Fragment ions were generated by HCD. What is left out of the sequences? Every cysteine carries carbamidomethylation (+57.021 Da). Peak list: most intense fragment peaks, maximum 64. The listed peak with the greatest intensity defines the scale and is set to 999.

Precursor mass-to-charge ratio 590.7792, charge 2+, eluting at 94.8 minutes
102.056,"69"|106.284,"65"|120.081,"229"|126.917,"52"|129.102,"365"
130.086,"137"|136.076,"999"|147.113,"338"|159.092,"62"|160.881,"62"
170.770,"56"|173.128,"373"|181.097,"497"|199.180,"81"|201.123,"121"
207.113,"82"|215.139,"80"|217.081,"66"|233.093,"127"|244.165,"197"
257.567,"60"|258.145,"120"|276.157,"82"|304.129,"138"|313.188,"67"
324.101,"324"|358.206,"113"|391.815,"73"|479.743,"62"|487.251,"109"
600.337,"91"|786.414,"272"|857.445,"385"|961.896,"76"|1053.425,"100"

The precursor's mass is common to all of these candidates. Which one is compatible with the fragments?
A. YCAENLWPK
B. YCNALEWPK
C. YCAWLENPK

Choice C, YCAWLENPK.

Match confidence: confident, 99%
Ion assignments: 136.076: imm Y; 857.445: y_7; 129.102: y_1-18; 147.113: y_1; 324.101: b_2; 786.414: y_6; 244.165: y_2; 130.086: y_1-17; 358.206: y_3; 487.251: y_4; 600.337: y_5; 102.056: imm E; 159.092: imm W